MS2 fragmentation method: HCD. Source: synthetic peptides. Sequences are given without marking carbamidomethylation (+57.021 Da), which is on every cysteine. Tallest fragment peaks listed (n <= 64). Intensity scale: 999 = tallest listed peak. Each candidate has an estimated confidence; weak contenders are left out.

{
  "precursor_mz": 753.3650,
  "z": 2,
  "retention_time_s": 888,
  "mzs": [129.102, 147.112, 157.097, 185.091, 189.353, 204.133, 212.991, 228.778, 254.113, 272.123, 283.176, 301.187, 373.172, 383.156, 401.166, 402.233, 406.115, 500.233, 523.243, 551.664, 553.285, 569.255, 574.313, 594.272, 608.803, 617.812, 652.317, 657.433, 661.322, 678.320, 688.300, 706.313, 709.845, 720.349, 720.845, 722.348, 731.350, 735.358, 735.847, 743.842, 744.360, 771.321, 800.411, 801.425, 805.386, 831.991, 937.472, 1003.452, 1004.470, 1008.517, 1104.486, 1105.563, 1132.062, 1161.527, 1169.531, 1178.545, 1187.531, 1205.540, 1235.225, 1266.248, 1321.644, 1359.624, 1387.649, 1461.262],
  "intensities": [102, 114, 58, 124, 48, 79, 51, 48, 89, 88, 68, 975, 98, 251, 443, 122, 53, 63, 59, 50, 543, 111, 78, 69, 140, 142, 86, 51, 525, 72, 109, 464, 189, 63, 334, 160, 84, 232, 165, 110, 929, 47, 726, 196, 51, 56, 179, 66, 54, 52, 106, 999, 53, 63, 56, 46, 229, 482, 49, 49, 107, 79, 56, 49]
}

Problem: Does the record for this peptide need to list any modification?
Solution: None to report.

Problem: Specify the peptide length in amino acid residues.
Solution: Peptide length = 15 residues.

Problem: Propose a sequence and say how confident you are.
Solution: SPSEPAHPEATTPGK
Posterior probability: 99%
Other possibilities: none close

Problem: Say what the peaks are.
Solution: 129.102 y1-H2O, 147.112 y1, 157.097 a2, 185.091 b2, 204.133 y2, 254.113 b3-H2O, 272.123 b3, 283.176 y3-H2O, 301.187 y3, 373.172 a4, 383.156 b4-H2O, 401.166 b4, 402.233 y4, 500.233 PEATT internal, 553.285 y11²⁺, 569.255 b6, 574.313 y6, 594.272 b12-H2O²⁺, 608.803 y12-H2O²⁺, 617.812 y12²⁺, 652.317 y13-H2O²⁺, 661.322 y13²⁺, 678.320 a7, 688.300 b7-H2O, 706.313 b7, 709.845 y14²⁺, 744.360 p-H2O²⁺, 800.411 y8, 937.472 y9, 1003.452 b10, 1008.517 y10, 1104.486 b11, 1105.563 y11, 1187.531 b12-H2O, 1205.540 b12, 1321.644 y13, 1359.624 b14

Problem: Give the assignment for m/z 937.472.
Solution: Identity of m/z 937.472: y9 - the last 9 residues (HPEATTPGK), charge 1+.

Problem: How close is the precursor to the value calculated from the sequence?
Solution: A theoretical m/z of 753.3652 puts the error at -0.2 ppm.